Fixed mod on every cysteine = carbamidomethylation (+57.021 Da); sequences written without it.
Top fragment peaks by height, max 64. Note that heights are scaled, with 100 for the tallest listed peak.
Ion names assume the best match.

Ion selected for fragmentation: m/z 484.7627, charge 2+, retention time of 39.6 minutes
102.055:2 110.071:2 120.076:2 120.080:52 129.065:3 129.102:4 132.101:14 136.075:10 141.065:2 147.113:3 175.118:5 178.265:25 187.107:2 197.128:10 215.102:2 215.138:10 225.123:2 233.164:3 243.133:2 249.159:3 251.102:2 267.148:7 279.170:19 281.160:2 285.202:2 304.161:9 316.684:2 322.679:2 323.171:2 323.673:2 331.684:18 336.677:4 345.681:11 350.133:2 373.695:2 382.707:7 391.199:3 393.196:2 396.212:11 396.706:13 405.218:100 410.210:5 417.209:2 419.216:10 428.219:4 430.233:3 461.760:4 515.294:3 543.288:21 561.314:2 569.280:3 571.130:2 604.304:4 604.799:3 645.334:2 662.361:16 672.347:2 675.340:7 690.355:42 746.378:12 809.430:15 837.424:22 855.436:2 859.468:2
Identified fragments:
y1 +I: 132.10
y2 +F: 279.17
b2 +RK: 285.20
b4 +EE: 543.29
b5 +F: 690.36
b5²⁺: 345.68
b6 +F: 837.42
b6²⁺: 419.22
b5-H2O: 672.35
b5-H2O²⁺: 336.68
b6-H2O²⁺: 410.21
a4: 515.29
a5: 662.36
a6: 809.43
E immonium: 102.06
F immonium: 120.08
First choice: RKEEFFI
How sure: 80%

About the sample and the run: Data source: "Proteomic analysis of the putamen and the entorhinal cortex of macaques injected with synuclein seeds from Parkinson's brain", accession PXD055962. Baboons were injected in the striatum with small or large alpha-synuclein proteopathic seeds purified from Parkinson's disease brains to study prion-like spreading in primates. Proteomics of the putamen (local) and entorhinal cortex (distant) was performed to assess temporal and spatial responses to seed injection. Recorded for this sample: organism: Papio (baboon). Digested with trypsin. These are HCD spectra acquired on Orbitrap Fusion Lumos.